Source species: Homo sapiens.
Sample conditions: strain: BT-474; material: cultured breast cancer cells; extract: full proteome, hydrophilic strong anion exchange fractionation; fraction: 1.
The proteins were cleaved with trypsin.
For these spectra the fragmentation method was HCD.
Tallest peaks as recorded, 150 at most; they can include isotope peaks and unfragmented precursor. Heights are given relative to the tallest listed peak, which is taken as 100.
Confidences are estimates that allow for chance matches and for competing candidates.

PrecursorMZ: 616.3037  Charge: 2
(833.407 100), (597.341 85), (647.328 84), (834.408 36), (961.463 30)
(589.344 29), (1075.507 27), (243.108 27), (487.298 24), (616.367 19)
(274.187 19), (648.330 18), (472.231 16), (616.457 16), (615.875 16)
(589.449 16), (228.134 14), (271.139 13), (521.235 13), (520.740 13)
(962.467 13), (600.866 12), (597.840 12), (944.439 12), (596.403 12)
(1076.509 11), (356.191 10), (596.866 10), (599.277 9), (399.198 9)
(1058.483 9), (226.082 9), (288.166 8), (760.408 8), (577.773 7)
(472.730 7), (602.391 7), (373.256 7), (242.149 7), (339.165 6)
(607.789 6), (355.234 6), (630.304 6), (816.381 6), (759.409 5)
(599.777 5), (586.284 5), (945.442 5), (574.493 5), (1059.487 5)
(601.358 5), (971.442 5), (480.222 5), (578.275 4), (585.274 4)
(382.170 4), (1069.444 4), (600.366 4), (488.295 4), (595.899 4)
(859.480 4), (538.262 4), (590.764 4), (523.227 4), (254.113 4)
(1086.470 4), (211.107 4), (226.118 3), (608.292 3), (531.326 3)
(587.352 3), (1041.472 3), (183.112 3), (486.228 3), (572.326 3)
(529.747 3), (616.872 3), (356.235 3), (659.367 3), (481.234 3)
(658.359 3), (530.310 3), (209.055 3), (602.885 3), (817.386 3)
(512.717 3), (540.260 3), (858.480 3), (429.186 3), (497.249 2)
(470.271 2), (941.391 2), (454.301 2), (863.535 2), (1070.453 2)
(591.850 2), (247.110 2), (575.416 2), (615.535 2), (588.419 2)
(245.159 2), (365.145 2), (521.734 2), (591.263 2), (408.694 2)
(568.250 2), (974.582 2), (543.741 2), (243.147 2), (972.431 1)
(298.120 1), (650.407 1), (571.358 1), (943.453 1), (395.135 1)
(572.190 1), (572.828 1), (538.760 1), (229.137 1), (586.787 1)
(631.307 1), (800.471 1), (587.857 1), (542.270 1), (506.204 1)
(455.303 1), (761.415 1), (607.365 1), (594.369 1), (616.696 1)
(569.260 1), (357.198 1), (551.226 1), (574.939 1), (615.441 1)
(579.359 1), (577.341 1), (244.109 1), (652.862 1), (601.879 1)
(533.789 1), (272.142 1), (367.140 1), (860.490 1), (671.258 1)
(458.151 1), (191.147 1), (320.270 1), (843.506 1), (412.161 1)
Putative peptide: (+43.01)-LNQWC(+57.02)NVVR
Reliability: 0.99
Formula: C52H82N18O15S
Monoisotopic mass: 1230.5928 Da
Share of listed intensity explained: 48%
Fragment matches:
* 833.407 = y6
* 647.328 = y5
* 834.408 = y6 isotope
* 961.463 = y7
* 1075.507 = y8
* 243.108 = internal NQ
* 487.298 = y4
* 274.187 = y2
* 648.330 = y5 isotope
* 271.139 = b2
* 962.467 = y7 isotope
* 944.439 = y7-NH3
* 1076.509 = y8 isotope
* 399.198 = b3
* 1058.483 = y8-NH3
* 373.256 = y3
* 607.789 = parent-NH3++
* 630.304 = y5-NH3
* 816.381 = y6-NH3
* 945.442 = y7-NH3 isotope
* 1059.487 = y8-NH3 isotope
* 585.274 = b4
* 382.170 = b3-NH3
* 538.262 = y8++
* 254.113 = b2-NH3
* 608.292 = parent-NH3++ isotope
* 529.747 = y8-NH3++
* 481.234 = y7++
* 817.386 = y6-NH3 isotope
* 429.186 = internal NQW
* 470.271 = y4-NH3
* 941.391 = b7-NH3
* 408.694 = y6-NH3++
* 568.250 = b4-NH3
* 243.147 = a2
* 538.760 = y8++ isotope
* 631.307 = y5-NH3 isotope
* 244.109 = internal NQ isotope
* 272.142 = b2 isotope